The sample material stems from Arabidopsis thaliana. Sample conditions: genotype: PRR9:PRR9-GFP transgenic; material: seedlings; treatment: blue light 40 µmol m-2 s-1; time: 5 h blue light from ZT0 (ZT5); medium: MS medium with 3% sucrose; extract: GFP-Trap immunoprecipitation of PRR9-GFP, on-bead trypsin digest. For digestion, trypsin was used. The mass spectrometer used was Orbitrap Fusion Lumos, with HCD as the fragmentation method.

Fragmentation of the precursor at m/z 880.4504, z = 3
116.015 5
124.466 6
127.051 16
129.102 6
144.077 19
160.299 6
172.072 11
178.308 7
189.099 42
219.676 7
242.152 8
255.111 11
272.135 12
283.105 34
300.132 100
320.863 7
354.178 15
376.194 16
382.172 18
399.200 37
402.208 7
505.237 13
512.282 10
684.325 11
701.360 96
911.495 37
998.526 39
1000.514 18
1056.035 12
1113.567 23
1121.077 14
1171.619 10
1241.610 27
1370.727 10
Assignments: a1 = 144.077; b1 = 172.072; LQ internal = 242.152; a2 = 272.135; b2-NH3 = 283.105; b2 = 300.132; y3 = 376.194; b3-NH3 = 382.172; b3 = 399.200; y4 = 505.237; b4 = 512.282; y6-NH3 = 684.325; y6 = 701.360; y8 = 911.495; y9 = 998.526; y18++ = 1000.514; y19-NH3++ = 1056.035; y10 = 1113.567; y20++ = 1121.077; y11 = 1241.610
Peptide call: (cam)-NQVLQSTVTNQKQDSPIPVESNR - 80%